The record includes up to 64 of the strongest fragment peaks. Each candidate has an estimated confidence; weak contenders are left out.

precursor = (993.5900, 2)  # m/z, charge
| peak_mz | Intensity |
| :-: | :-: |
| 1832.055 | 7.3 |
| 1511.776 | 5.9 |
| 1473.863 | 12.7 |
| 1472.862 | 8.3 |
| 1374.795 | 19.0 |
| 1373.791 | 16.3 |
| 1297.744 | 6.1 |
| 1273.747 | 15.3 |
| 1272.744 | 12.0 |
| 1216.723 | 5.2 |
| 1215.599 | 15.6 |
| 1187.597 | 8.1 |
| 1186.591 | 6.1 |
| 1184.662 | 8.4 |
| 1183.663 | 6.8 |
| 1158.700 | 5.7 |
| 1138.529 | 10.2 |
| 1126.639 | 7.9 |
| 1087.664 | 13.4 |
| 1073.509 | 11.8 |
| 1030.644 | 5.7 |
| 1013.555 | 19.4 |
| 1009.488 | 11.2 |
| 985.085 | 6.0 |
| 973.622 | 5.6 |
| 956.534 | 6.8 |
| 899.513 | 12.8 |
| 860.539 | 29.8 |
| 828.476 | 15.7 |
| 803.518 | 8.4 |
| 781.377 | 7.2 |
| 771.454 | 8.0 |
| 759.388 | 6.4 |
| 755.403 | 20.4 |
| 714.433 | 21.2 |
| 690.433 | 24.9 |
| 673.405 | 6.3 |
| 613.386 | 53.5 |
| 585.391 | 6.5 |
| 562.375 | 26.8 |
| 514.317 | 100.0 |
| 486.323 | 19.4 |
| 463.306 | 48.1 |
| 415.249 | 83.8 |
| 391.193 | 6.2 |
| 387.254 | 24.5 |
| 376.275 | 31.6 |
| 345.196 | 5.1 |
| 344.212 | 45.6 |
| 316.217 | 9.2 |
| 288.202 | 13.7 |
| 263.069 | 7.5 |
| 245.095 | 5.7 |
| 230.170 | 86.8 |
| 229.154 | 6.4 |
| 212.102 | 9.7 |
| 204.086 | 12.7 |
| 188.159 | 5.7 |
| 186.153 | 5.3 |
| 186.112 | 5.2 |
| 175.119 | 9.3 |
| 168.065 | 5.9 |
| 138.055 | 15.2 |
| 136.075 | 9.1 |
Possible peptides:
#1 [TMT6plex]-NAVVTGGAGGIGLQVSK[TMT6plex] - 99%
Explained intensity: 77%
Cleavages seen: 16 of 16
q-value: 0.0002
Protein: Fat body protein 2 (Pdh, Q9VV42)
Species: Drosophila melanogaster
Order not shown by the fragments: none
Fragment assignments: 230.170 [tag ion], 316.217 [a1], 344.212 [b1], 376.275 [y1], 387.254 [a2], 415.249 [b2], 463.306 [y2], 486.323 [a3], 514.317 [b3], 562.375 [y3], 585.391 [a4], 613.386 [b4], 673.405 [y4-NH3], 690.433 [y4], 714.433 [b5], 771.454 [b6], 803.518 [y5], 828.476 [b7], 860.539 [y6], 899.513 [b8], 956.534 [b9], 973.622 [y7], 985.085 [precursor-NH3++], 1013.555 [b10], 1030.644 [y8], 1087.664 [y9], 1126.639 [b11], 1158.700 [y10], 1183.663 [b12], 1184.662 [b12 isotope], 1272.744 [y12], 1273.747 [y12 isotope], 1373.791 [y13], 1374.795 [y13 isotope], 1472.862 [y14], 1473.863 [y14 isotope]

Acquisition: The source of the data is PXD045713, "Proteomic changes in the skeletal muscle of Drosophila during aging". Species sampled: Drosophila melanogaster. Sample conditions: run type: fraction series; strain: w1118; material: thorax (skeletal muscle), male; mixed conditions: age 1 week and 8 weeks; fraction: 1. Proteins were digested with trypsin. Mass spectrometer: Orbitrap Fusion. Fragmentation method: HCD.